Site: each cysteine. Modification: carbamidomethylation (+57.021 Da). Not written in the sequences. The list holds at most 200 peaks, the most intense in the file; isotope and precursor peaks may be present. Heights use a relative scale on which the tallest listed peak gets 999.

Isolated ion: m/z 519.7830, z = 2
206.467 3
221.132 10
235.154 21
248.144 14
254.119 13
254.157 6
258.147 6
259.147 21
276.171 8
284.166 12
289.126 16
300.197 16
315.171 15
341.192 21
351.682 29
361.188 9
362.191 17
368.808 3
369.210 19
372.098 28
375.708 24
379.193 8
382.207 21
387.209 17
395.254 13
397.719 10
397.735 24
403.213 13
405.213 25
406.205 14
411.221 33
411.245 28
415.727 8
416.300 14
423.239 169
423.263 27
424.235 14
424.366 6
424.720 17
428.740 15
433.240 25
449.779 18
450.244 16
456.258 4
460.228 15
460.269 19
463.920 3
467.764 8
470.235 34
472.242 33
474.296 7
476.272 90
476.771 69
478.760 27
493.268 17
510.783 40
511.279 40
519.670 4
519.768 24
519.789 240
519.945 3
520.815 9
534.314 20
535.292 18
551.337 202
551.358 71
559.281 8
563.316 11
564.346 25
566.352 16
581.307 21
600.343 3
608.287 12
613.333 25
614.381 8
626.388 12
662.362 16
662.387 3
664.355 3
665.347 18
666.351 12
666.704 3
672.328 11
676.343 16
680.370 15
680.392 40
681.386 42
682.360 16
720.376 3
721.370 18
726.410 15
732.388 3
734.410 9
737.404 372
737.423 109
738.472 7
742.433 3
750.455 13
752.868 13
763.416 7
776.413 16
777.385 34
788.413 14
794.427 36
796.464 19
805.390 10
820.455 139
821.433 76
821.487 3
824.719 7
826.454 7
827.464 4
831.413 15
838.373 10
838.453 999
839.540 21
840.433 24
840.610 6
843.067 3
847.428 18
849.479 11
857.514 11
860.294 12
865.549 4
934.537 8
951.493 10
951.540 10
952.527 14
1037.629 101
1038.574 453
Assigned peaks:
- y7, 838.453
- precursor, 1038.574
- y6, 737.404
- precursor++, 519.789
- y4, 551.337
- y3, 423.239
- y8++, 476.272
- y7-NH3, 821.433
- y8++ 13C, 476.771
- precursor-H2O++, 510.783
- b5-H2O, 470.235
- y7-NH3++, 411.221
- b7++, 382.207
- y2-NH3, 259.147
- y4-NH3, 534.314
- b8-NH3, 847.428
- y5-H2O, 662.362
- internal GEK, 315.171
- b3-H2O, 284.166
- y8, 951.540
- y2, 276.171
- y8-NH3++, 467.764
- b7, 763.416
- internal EK, 258.147
- y6-NH3, 720.376
Top hit: SLTGEKFTR - very strong
Precursor error: +0.9 ppm | Matched intensity: 61% | Protein match: Chromophore lyase CRL, chloroplastic (CRL, Q9FI46) | Position in protein: 55-63 | Protein's organism: Arabidopsis thaliana | Precursor neutral mass: 1037.551 Da | Residues the ladder does not order: G4-E5, T8-R9

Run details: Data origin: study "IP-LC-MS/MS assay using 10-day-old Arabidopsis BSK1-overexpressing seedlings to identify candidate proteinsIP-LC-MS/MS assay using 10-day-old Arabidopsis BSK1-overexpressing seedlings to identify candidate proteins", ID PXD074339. Taxonomy: Arabidopsis thaliana. Sample details: material: seedlings; time: 10 days; extract: anti-GFP immunoprecipitation. Proteolytic enzyme: trypsin. Instrument: timsTOF Pro, CID.